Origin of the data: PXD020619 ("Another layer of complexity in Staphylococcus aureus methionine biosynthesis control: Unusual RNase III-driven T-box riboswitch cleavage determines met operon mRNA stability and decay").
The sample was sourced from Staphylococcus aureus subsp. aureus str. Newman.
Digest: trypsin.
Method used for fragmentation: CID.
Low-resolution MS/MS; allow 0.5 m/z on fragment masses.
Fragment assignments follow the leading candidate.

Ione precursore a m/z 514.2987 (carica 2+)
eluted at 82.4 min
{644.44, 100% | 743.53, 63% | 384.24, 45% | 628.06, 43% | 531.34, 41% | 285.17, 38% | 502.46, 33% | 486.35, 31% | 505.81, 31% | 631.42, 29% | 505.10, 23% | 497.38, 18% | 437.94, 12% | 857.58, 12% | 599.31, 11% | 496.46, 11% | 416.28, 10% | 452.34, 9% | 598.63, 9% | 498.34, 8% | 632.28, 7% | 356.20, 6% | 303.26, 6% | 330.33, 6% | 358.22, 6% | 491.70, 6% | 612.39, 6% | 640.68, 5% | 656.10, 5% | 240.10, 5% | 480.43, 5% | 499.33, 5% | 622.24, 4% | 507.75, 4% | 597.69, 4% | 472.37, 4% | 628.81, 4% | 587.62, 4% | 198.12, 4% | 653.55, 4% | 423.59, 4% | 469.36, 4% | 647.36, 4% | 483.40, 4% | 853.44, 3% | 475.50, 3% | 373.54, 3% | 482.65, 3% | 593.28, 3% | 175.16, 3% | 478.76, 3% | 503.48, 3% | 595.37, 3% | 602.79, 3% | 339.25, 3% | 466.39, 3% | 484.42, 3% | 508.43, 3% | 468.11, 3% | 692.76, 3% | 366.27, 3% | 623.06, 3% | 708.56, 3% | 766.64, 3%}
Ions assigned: y1 at 175.16; b2 at 285.17; y2 at 303.26; a3 at 356.20; b3-H2O at 366.27; b3 at 384.24; y3 at 416.28; a4 at 469.36; b4-NH3 at 480.43; b4 at 497.38; b4 M+1 at 498.34; y4 at 531.34; b5-NH3 at 595.37; b5 at 612.39; y5 at 644.44; b6-NH3 at 708.56; y6 at 743.53; y7 at 857.58
Top candidate: [Carbamidomethyl]-LNVLDLQR 0.80; other 0.20
Measured neutral mass: 1026.583 Da